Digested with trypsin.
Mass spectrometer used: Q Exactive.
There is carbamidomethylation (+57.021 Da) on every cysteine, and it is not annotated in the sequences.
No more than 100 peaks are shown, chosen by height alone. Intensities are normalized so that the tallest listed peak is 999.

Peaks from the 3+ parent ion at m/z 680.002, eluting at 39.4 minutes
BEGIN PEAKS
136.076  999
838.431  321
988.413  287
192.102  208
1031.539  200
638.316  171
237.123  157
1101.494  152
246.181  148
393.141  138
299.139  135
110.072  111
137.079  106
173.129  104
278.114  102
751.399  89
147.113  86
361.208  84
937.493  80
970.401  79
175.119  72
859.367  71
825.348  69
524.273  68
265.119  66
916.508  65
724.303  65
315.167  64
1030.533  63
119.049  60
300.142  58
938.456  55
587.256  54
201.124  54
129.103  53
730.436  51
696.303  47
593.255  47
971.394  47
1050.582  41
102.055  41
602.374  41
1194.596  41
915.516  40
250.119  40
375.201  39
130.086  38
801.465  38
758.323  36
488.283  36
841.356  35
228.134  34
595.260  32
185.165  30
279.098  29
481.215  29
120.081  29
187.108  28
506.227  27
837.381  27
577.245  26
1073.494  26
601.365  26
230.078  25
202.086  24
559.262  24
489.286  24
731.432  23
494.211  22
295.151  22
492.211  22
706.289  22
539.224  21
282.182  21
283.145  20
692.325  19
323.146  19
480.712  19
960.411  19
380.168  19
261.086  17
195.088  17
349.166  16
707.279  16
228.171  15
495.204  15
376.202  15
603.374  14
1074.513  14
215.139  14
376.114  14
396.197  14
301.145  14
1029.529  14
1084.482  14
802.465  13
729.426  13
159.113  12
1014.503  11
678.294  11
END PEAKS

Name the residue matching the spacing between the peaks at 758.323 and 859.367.
The gap amounts to 101.044; the matching residue is threonine (T) at residue mass 101.048.

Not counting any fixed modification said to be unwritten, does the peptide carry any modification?
The answer is no.

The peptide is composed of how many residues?
A total of 19 residues.

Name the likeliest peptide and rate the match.
YTGGAHGNTELVSINYDVK
ID confidence: 0.99

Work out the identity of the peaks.
102.055	imm E
110.072	imm H
129.103	y1-H2O
130.086	y1-NH3
136.076	imm Y
137.079	imm Y isotope
147.113	y1
159.113	internal VS-CO
173.129	internal SI-CO
187.108	internal VS
195.088	internal HG
201.124	internal SI
228.134	internal IN
228.171	y2-H2O
237.123	a2
246.181	y2
250.119	internal NY-CO
265.119	b2
278.114	internal NY
279.098	internal YD
315.167	internal SIN
323.146	internal GGAH
361.208	y3
380.168	internal AHGN
393.141	internal NYD
492.211	internal NYDV
506.227	internal INYD
524.273	y4
559.262	a6
587.256	b6
638.316	y5
692.325	b14-NH3^2
751.399	y6
758.323	b8
838.431	y7
841.356	b9-H2O
859.367	b9
937.493	y8
960.411	a10
970.401	b10-H2O
988.413	b10
1050.582	y9
1101.494	b11